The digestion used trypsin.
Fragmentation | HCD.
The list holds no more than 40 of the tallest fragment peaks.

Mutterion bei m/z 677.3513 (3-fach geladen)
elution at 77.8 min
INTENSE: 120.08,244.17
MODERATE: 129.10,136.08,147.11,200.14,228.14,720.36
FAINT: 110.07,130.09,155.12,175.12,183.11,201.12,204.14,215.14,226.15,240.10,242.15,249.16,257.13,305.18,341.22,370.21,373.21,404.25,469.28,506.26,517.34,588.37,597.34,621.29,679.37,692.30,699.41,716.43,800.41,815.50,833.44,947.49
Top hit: NILQQLQNMNIVDFDPK
Probability correct: 0.99
PTMs: none | Monoisotopic mass: 2029.0303 Da | Precursor mass error: +0.9 ppm | Explained intensity: 70% | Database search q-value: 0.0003 | Observed mass: 2029.032 Da | Order not shown by the fragments: N1-I2, L6-M9, F14-D15
Peak identities: y1 147.11, y2 244.17, y4 506.26, y5 621.29, y6 720.36, y7 833.44, y8 947.49, b2 228.14, b3 341.22, b4 469.28, b5 597.34, y1-H2O 129.10, y1-NH3 130.09, y2-H2O 226.15, a2 200.14, internal LQ 242.15, internal QQ 257.13, Imm-F 120.08